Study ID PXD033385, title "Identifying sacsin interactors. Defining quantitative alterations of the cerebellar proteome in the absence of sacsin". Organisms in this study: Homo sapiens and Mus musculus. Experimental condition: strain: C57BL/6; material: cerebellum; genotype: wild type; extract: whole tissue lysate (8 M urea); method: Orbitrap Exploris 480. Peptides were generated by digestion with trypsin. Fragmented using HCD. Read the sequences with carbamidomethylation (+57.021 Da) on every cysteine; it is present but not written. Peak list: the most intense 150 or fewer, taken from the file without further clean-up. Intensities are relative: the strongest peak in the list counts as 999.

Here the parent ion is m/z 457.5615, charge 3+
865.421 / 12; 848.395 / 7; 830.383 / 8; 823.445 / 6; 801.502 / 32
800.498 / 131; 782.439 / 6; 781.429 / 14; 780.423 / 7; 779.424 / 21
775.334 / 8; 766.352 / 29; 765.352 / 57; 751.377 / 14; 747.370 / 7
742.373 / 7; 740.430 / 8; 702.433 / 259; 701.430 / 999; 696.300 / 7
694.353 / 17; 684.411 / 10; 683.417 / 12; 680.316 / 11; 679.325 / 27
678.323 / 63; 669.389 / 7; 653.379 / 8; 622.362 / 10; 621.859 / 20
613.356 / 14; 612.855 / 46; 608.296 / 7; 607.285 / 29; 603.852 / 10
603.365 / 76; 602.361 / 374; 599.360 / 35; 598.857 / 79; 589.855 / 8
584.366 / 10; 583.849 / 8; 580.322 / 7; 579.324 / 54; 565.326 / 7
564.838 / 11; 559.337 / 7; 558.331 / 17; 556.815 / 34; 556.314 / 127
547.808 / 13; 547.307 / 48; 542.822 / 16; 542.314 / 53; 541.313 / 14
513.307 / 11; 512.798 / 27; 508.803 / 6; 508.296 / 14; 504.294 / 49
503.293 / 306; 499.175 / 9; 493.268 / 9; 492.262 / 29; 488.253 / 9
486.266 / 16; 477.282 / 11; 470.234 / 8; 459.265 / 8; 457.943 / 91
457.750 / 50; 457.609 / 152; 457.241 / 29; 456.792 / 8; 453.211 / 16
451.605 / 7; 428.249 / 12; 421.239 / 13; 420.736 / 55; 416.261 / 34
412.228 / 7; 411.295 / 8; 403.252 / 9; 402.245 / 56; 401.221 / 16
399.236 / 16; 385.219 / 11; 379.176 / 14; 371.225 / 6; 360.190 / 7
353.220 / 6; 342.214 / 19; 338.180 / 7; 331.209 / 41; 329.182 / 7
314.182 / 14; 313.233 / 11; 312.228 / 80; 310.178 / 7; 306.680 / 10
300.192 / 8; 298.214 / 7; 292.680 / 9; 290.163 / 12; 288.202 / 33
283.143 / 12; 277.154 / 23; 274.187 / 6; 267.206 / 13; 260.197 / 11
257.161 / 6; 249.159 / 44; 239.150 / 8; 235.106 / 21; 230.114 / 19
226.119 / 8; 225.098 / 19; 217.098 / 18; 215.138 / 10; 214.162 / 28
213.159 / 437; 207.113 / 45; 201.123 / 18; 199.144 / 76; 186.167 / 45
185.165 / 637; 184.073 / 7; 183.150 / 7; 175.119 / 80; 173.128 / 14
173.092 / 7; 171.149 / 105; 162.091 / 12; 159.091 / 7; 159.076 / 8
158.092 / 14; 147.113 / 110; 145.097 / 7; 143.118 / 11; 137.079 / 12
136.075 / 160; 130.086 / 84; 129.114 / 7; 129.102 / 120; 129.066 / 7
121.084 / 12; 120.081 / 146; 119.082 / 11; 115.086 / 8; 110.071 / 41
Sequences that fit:
  YITQNGDYQLR (90%)
Mods: none
Formula: C60H91N17O20
Precursor mass error: +0.0 ppm
Matched intensity: 8%
Bond coverage: 8 of 10
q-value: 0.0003
Precursor neutral mass: 1369.663 Da
Order taken from the database: Y1-I2, T3-Q4
Ions assigned: 129.114 = imm(R), 136.075 = imm(Y), 137.079 = imm(Y) iso1, 158.092 = y(1)-NH3, 175.119 = y(1), 249.159 = a(2), 277.154 = b(2), 288.202 = y(2), 290.163 = y(4)^2+, 360.190 = b(3)-H2O, 399.236 = y(3)-NH3, 416.261 = y(3), 488.253 = b(4)-H2O, 579.324 = y(4), 580.322 = y(4) iso1, 694.353 = y(5), 751.377 = y(6), 848.395 = y(7)-NH3, 865.421 = y(7)